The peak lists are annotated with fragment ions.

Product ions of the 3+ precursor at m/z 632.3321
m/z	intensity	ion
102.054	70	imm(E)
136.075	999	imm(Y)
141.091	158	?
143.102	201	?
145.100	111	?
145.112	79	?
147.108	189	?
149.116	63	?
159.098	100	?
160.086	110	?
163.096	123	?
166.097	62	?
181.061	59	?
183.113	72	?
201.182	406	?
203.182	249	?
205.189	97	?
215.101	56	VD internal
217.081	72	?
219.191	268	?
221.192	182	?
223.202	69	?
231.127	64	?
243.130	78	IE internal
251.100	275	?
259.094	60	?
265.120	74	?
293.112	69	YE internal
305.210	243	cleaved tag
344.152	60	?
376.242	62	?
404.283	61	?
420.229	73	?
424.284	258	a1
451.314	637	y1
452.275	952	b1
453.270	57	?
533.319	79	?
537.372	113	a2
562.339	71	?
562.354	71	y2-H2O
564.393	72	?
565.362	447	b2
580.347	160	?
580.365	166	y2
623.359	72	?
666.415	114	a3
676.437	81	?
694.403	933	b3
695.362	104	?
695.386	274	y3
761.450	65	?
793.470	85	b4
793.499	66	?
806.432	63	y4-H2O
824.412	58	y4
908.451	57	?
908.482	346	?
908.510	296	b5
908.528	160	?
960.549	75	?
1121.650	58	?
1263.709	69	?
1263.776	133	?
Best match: [iTRAQ8plex]-FIEVDYEDEK[iTRAQ8plex]
Confidence in the match: near certain
Modifications: an iTRAQ 8-plex tag on the N-terminus and an iTRAQ 8-plex tag on K10; Molecular formula: C72[13C]14H131N17[15N]2O28; Theoretical neutral mass: 1893.9821 Da; Mass error: -4.0 ppm; Taxon: Thermococcus eurythermalis; Precursor neutral mass: 1893.974 Da; Order taken from the database: none

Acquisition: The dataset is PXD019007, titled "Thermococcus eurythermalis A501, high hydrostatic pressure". The sample comes from Thermococcus eurythermalis. Peptides were produced with trypsin as the protease. Note that the instrument was TripleTOF 5600.